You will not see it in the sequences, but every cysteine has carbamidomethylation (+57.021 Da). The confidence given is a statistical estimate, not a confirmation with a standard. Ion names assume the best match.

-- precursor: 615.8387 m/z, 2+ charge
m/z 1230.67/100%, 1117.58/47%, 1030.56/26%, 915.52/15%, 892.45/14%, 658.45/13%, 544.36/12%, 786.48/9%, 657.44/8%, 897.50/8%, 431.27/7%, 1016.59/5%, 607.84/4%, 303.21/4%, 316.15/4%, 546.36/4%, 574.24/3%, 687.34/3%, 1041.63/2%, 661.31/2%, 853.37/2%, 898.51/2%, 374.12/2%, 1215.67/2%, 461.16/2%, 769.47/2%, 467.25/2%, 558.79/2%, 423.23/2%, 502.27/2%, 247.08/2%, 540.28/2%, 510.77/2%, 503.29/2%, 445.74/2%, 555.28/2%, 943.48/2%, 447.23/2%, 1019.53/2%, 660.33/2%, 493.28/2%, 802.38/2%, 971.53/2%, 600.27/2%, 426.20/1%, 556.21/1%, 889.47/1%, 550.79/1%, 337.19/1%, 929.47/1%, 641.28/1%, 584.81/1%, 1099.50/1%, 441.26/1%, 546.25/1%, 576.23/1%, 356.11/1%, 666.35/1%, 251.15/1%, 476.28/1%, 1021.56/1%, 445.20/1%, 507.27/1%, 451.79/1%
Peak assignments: 303.21 [y2 +KR] | 431.27 [y3 +Q] | 544.36 [y4 +L] | 657.44 [y5 +I] | 786.48 [y6 +E] | 915.52 [y7 +E] | 1030.56 [y8 +D] | 1117.58 [y9 +S] | 316.15 [b3 +LSD] | 445.20 [b4 +E] | 574.24 [b5 +E] | 898.51 [y7-NH3] | 507.27 [y8-NH3++] | 550.79 [y9-NH3++] | 1230.67 [prec] | 356.11 [internal-DEE-H2O] | 374.12 [internal-DEE]
Candidate: LSDEEILQKR 99%
Modifications: none
Molecular formula: C52H91N15O19
Calculated monoisotopic mass: 1229.6616 Da
Backbone bonds with an ion: 8 of 9
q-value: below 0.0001
Protein match: tRNA (guanosine(18)-2'-O)-methyltransferase (trmH, A0A1M6WMH3)
Organism: Flavobacterium johnsoniae
Neutral mass: 1229.663 Da

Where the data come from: The sample originates from Flavobacterium johnsoniae. The proteins underwent trypsin digestion. These spectra were measured on timsTOF Pro.